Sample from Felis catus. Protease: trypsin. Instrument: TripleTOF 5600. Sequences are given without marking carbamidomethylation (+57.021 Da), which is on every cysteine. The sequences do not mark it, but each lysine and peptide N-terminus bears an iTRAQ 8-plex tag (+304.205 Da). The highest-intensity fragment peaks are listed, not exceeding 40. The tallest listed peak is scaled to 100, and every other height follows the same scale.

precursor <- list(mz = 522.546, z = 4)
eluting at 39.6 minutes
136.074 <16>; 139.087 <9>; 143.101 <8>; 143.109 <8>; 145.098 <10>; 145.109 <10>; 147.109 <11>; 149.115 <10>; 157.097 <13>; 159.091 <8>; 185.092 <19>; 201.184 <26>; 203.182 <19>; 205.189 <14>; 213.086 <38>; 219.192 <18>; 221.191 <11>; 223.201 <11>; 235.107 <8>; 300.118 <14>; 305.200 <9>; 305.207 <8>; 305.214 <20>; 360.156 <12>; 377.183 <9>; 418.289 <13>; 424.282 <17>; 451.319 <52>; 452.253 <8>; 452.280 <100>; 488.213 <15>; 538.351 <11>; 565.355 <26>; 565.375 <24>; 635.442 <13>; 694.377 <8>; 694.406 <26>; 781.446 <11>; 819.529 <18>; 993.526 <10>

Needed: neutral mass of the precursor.
Subtract 1.00728 from the m/z and multiply the result by 4: 2086.155 Da.

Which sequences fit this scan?
FLESPDFQPSIAK - 99%

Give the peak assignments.
| m/z | ion |
|---|---|
| 300.118 | SPD internal |
| 305.214 | tag ion |
| 360.156 | PDF internal |
| 424.282 | a1 |
| 451.319 | y1 |
| 452.280 | b1 |
| 488.213 | PDFQ internal |
| 565.375 | b2 |
| 635.442 | y3 |
| 694.406 | b3 |
| 781.446 | b4 |
| 819.529 | y5 |
| 993.526 | b6 |